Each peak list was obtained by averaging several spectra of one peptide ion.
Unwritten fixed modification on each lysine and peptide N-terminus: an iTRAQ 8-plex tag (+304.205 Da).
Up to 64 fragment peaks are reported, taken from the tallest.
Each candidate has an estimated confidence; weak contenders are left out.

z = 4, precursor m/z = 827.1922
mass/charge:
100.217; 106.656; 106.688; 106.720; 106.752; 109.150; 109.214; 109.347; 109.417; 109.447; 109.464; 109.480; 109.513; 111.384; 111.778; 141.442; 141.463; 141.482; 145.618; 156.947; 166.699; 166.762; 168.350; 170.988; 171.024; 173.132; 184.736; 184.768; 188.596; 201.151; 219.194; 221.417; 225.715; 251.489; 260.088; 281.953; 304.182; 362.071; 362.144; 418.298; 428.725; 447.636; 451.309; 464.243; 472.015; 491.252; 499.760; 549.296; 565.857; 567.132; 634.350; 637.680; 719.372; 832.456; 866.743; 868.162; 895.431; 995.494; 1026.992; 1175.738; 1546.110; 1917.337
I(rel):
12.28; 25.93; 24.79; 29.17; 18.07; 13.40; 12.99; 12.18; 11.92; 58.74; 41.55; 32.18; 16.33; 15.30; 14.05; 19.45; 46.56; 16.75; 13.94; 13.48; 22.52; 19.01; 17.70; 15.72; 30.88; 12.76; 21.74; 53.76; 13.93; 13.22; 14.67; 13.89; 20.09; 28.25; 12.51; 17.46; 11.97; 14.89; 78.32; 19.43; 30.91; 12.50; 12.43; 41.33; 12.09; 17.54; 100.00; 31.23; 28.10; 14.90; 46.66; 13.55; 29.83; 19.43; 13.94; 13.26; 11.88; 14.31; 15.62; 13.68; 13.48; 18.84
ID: EVGEHAAVLGFVGAPWTIATYIVEGGTTR (0.90)
Modified residues: only the fixed ones
Elemental formula: C144[13C]7H233N38[15N]O44
Monoisotopic mass: 3304.7399 Da
Matched intensity: 23%
Order not fixed by the main ion series: E1-E4, L9-G10, F11-T20, I22-E24, G25-R29
Ions assigned:
428.725	b5^2
464.243	b6^2
491.252	y5
499.760	b7^2
549.296	b8^2
634.350	b10^2
719.372	b4
832.456	y8
995.494	y9

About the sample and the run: The sample derives from Arabidopsis thaliana. MS2 fragmentation method: HCD.